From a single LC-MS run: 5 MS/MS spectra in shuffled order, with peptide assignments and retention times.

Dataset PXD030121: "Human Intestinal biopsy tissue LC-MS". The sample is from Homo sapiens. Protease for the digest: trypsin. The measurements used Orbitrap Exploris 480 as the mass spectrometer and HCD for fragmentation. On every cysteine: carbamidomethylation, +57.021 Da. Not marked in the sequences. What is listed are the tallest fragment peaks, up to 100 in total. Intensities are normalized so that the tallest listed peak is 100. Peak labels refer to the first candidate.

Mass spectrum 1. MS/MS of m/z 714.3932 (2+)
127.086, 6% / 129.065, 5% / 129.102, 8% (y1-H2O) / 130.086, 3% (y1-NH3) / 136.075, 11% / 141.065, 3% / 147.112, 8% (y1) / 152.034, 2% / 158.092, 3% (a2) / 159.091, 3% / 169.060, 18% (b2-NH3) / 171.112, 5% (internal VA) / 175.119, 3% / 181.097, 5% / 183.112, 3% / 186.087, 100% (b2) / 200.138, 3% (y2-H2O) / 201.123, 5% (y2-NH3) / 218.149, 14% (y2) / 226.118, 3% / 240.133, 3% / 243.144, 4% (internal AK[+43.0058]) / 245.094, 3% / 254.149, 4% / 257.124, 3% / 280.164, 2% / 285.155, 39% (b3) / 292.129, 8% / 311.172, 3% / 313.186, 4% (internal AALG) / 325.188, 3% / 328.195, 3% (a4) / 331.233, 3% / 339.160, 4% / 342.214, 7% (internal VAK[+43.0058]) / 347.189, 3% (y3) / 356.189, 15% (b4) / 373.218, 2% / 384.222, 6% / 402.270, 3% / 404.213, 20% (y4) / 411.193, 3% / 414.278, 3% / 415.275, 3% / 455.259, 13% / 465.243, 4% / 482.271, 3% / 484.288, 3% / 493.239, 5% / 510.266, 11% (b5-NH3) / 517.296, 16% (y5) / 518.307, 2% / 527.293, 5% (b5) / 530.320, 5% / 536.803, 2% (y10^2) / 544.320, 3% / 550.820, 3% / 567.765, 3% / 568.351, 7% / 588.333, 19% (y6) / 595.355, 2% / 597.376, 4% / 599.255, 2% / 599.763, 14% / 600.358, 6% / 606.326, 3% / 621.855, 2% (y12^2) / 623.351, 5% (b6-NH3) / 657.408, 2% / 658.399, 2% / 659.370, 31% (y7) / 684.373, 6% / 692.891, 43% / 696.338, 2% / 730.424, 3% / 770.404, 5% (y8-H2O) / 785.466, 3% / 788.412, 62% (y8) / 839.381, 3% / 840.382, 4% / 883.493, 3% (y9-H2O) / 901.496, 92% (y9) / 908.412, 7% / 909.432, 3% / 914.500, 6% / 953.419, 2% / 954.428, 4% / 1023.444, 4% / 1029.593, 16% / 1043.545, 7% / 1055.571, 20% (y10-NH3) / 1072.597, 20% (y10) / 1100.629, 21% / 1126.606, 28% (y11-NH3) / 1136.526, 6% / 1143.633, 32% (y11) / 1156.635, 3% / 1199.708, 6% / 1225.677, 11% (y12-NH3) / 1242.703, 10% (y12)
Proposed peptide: GQVAK[+43.0058]LEAALGEAK, 0.90
RT (min): 52.3

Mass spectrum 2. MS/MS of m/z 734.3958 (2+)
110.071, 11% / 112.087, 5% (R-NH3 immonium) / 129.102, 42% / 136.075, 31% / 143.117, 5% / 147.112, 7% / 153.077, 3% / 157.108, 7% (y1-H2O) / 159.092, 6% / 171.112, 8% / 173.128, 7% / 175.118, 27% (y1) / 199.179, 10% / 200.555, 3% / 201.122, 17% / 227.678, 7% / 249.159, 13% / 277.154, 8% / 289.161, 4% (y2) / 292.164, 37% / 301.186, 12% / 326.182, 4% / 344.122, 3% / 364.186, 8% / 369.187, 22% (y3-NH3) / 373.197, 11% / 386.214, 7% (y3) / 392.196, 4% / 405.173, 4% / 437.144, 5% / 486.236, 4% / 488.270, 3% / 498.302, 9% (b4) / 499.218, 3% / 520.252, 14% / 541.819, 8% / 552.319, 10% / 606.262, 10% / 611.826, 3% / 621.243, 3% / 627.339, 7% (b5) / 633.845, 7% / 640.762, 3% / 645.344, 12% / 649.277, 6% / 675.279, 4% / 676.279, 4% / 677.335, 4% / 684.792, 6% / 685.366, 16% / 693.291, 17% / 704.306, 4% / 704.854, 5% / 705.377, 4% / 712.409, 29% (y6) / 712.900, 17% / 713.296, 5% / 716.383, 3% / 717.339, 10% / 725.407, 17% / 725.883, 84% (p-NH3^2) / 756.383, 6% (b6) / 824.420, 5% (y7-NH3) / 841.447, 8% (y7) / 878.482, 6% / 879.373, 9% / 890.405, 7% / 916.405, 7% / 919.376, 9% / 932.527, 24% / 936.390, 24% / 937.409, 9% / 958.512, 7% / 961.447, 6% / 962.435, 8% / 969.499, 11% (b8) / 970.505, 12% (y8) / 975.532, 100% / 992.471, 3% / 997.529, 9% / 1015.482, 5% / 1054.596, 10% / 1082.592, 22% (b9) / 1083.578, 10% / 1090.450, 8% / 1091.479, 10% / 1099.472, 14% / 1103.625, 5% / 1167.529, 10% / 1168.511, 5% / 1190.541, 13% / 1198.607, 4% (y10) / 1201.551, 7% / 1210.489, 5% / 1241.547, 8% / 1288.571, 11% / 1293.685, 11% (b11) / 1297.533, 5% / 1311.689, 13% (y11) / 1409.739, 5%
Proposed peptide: RLVEEEVNIPNR, 0.99
RT (min): 27.1

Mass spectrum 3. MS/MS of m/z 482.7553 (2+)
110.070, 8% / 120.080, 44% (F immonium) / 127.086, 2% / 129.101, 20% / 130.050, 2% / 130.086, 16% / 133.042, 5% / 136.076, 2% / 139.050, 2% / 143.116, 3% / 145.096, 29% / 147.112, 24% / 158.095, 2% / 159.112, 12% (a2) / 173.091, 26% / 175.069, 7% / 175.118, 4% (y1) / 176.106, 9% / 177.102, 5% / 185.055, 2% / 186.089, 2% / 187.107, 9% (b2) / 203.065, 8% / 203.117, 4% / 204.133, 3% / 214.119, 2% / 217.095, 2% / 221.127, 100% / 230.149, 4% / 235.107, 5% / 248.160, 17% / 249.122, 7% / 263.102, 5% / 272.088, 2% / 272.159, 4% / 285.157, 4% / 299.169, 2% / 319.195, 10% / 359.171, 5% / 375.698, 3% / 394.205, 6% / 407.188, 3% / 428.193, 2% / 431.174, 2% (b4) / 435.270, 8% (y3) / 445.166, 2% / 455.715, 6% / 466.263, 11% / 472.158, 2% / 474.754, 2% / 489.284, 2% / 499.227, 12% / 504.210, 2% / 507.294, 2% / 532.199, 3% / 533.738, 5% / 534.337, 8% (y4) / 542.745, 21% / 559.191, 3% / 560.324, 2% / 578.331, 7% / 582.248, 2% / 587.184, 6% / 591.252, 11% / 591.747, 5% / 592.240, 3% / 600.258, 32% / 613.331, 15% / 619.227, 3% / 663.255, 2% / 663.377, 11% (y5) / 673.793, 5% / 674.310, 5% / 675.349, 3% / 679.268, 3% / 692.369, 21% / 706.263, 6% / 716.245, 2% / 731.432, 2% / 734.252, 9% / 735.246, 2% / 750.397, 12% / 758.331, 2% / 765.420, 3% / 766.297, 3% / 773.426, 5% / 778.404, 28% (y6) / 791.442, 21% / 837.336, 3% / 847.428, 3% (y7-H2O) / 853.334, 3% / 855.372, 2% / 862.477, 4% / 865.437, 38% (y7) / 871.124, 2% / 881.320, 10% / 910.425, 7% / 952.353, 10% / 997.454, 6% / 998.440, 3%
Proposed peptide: VSDEVFIR, 0.99
RT (min): 31.0

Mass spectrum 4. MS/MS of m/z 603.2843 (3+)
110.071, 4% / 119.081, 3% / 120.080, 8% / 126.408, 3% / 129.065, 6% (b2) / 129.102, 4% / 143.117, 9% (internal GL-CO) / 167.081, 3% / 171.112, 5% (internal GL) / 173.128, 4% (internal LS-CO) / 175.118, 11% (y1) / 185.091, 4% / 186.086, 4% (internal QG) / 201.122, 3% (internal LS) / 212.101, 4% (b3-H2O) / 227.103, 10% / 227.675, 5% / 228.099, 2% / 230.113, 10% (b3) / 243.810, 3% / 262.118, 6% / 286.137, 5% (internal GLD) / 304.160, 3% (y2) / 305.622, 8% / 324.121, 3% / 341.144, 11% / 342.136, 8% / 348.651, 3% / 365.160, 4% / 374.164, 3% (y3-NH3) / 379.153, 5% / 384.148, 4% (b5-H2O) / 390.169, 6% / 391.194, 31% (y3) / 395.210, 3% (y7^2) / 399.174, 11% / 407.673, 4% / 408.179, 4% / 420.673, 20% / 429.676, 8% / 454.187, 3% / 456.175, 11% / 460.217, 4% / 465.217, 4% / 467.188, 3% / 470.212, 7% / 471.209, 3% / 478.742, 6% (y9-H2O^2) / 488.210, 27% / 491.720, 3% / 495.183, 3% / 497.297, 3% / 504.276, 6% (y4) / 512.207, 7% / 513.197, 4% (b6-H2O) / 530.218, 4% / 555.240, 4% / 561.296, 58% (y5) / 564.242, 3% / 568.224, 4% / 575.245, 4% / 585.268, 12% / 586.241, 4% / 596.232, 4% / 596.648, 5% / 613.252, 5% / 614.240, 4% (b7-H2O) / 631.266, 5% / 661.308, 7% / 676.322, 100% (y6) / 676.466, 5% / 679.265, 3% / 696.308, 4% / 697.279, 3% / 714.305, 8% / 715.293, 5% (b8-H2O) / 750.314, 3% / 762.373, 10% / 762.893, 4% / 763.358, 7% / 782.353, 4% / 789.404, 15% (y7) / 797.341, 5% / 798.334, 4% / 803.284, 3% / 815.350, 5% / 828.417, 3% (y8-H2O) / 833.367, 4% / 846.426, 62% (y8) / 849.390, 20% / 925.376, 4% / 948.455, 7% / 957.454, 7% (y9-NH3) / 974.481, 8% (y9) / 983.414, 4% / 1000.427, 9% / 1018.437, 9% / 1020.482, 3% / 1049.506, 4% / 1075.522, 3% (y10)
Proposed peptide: AGTDGETTTQGLDGLSER, 0.90
RT (min): 25.4

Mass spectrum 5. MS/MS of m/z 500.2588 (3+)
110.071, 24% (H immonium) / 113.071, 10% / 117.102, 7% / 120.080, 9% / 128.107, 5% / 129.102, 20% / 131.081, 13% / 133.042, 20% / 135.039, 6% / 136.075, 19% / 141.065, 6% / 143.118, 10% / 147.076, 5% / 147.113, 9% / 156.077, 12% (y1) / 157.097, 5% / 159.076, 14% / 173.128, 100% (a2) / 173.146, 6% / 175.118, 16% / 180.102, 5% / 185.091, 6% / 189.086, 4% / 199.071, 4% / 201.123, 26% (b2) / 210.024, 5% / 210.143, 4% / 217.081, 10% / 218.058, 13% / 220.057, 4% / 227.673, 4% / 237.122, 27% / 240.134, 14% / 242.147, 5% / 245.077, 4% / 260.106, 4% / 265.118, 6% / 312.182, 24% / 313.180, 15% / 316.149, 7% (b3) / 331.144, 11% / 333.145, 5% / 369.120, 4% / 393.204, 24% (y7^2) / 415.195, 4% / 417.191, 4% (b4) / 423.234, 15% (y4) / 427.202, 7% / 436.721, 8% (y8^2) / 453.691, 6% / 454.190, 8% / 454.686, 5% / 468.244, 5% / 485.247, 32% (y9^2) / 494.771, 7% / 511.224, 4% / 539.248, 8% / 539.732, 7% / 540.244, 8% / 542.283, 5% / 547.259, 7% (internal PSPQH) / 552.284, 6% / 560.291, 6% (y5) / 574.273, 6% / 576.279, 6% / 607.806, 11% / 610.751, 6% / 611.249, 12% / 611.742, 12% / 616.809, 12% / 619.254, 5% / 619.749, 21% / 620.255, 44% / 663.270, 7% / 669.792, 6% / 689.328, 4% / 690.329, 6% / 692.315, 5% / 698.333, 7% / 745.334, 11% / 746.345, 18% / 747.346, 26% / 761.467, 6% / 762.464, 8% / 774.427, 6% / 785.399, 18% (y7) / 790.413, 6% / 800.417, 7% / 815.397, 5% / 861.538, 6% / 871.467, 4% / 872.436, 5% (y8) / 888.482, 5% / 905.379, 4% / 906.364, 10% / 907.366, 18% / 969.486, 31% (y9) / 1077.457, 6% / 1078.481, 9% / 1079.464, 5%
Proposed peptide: TVDTLPSPQHPVAH, 0.99
RT (min): 22.2